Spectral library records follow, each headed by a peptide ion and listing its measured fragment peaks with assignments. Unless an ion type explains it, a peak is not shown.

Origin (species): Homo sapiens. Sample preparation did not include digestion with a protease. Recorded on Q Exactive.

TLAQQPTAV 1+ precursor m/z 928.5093
70.0660 49 Imm-P
74.0609 9 a(1)
84.0452 21 Imm-Q-NH3
86.0969 15 Imm-L/I
101.0716 56 Imm-Q
171.1132 19 y(2)-H2O
173.0923 19 int TA
181.0971 16 int PT-H2O
185.1288 7 int LA
187.1446 66 a(2)
189.1233 11 y(2)
199.1080 51 int PT
200.1035 95 int AQ
215.1393 100 b(2)
252.1351 19 int PTA-H2O
257.1245 53 int QQ
270.1450 20 int PTA
286.1767 31 b(3)
290.1711 13 y(3)
313.1863 10 int LAQ
328.1620 37 int AQQ
369.2139 17 y(4)-H2O
387.2251 97 y(4)
396.2252 14 b(4)-H2O
397.2089 10 b(4)-NH3
414.2354 39 b(4)
497.2731 34 y(5)-H2O
515.2832 6 y(5)
524.2838 13 b(5)-H2O
542.2947 22 b(5)
Assignment confidence: 0.99